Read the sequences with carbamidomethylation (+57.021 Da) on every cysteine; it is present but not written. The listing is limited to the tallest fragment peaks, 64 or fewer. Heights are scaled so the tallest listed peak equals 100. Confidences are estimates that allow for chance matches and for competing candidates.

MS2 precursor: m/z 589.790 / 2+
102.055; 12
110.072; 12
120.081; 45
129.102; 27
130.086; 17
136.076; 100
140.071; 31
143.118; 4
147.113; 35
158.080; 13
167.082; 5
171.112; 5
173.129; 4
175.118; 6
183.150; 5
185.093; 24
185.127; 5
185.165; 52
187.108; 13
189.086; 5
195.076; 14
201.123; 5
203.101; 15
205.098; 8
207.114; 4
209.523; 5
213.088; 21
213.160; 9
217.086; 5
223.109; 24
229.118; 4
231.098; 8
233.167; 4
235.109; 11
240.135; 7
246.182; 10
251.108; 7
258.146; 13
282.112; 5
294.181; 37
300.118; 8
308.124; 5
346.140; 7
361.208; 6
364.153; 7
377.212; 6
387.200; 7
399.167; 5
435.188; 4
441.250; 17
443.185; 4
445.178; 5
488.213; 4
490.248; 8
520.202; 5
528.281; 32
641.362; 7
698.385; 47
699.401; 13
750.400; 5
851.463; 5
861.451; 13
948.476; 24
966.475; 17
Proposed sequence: ETSYGLSFFK (secure)
Modifications: none; Calculated monoisotopic mass: 1177.5655 Da; Cleavages seen: 8 of 9; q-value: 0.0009; Source protein: Sorting and assembly machinery component 50 homolog (Samm50, Q6AXV4); Residues: 169-178; Species: Rattus norvegicus; Measured neutral mass: 1177.565 Da; Order taken from the database: E1-T2
Fragment ions: 102.055: a1, 120.081: F immonium, 129.102: y1-H2O, 130.086: y1-NH3, 136.076: Y immonium, 143.118: int(GL-CO), 147.113: y1, 171.112: int(GL), 173.129: int(LS-CO), 189.086: int(TS), 201.123: int(LS), 203.101: a2, 207.114: int(SF-CO), 213.088: b2-H2O, 231.098: b2, 235.109: int(SF), 240.135: int(GLS-H2O), 258.146: int(GLS), 294.181: y2, 300.118: b3-H2O, 308.124: int(SYG), 441.250: y3, 520.202: b5-H2O, 528.281: y4, 641.362: y5, 698.385: y6, 861.451: y7, 948.476: y8

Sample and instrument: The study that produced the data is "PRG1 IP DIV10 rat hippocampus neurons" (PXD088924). Organism: Rattus norvegicus. Recorded for this sample: material: primary hippocampal neurons, immunoprecipitate; time: 10 days in vitro. The digestion used trypsin. The mass spectrometer was Q Exactive HF-X. Fragment peaks have been charge-reduced to 1+ wherever their charge could be determined.